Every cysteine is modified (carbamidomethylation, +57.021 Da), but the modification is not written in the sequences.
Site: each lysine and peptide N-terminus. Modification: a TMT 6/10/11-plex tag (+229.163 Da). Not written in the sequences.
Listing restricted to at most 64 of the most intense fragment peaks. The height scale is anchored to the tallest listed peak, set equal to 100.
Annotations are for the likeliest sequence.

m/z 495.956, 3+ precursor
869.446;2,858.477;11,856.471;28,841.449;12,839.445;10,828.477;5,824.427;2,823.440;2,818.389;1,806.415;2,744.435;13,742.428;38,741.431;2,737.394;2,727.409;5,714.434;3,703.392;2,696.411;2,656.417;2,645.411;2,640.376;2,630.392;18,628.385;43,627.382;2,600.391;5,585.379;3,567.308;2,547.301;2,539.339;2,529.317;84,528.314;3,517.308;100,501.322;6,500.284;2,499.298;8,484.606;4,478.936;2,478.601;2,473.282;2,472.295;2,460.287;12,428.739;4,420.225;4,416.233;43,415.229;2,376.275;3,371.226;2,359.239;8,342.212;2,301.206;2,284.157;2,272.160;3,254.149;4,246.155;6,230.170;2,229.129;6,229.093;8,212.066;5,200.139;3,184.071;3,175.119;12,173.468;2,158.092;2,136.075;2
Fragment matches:
y5: 517.308
b3: 529.317
b2: 416.233
b4: 628.385
b5: 742.428
b6: 856.471
y6: 630.392
y7: 744.435
y1: 175.119
y8-NH3: 841.449
y4: 460.287
y8: 858.477
b6-NH3: 839.445
y3: 359.239
y5-H2O: 499.298
internal NN: 229.093
y2: 246.155
a3: 501.322
y2-NH3: 229.129
a4: 600.391
a6: 828.477
y7-NH3: 727.409
internal LGT-H2O: 254.149
a5: 714.434
internal LGT: 272.160
y1-NH3: 158.092
b1: 301.206
y3-NH3: 342.212
intact tag: 230.170
y5-NH3: 500.284
Sequence: ADLVNNLGTIAR
Reliability: very high
Modifications: only the fixed ones; Bonds covered: 11 of 11; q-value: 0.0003; From protein: Heat shock protein hsp90-like protein (CTHT_0068330, G0SH15); Location: 88-99; Organism: Chaetomium thermophilum; Residues the ladder does not order: none

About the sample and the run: The sample was obtained from Thermochaetoides thermophila. Proteins were digested with trypsin. Spectra were acquired by HCD fragmentation; the instrument was Q Exactive Plus.